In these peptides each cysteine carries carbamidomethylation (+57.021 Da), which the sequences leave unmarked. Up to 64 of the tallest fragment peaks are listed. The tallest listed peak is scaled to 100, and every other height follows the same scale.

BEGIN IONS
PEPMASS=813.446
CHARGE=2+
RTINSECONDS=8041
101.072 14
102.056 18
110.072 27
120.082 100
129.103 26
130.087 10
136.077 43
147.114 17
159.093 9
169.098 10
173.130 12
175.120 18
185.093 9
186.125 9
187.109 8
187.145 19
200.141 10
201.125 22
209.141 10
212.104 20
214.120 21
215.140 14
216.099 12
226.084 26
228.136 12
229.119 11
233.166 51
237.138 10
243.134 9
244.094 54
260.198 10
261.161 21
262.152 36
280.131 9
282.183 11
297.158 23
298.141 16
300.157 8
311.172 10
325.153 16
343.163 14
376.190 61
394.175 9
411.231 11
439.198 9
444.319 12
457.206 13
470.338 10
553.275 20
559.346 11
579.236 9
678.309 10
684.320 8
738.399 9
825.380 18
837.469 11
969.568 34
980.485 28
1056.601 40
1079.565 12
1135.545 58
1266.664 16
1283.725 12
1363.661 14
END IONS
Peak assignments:
y1 +K: 147.114
y2 +L: 260.198
y4 +AL: 444.319
y5 +D: 559.346
y9: 969.568
y10 +S: 1056.601
y12 +NI: 1283.725
b2 +EN: 244.094
b3 +V: 343.163
b4 +N: 457.206
y1-H2O: 129.103
y1-NH3: 130.087
b2-H2O: 226.084
b3-H2O: 325.153
b4-H2O: 439.198
a1: 102.056
a2: 216.099
int. PEA-H2O: 280.131
int. PEA: 298.141
int. AID: 300.157
What it could be:
1. ENVNISPEAIDALLK, probability 99%
Monoisotopic mass: 1624.8672 Da | Matched intensity: 30% | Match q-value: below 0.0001 | Protein match: Replication factor C subunit 3 (RFC3, A0A1D8PNV1) | Species: Candida albicans | Precursor neutral mass: 1624.877 Da
Likely interfering peptide: FIDLPNVFVSDDSR (2+, m/z 812.41): y1 175.120, b2 261.161, y2 262.152, b3 376.190, y5 579.236, y6 678.309, y7 825.380, y10 1135.545, y12 1363.661

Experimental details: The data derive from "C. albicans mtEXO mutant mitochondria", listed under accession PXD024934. Species: Candida albicans. The study examines how loss of the main mitochondrial RNA-degrading complex (mtEXO) changes the mitochondrial proteome of Candida albicans. Proteins from mitochondria isolated from mutant and control strains were compared by LC-MS/MS. Recorded for this sample: material: isolated mitochondria; extract: FASP trypsin digest. Digested with trypsin. The instrument was LTQ Orbitrap Elite, and the fragmentation method was HCD.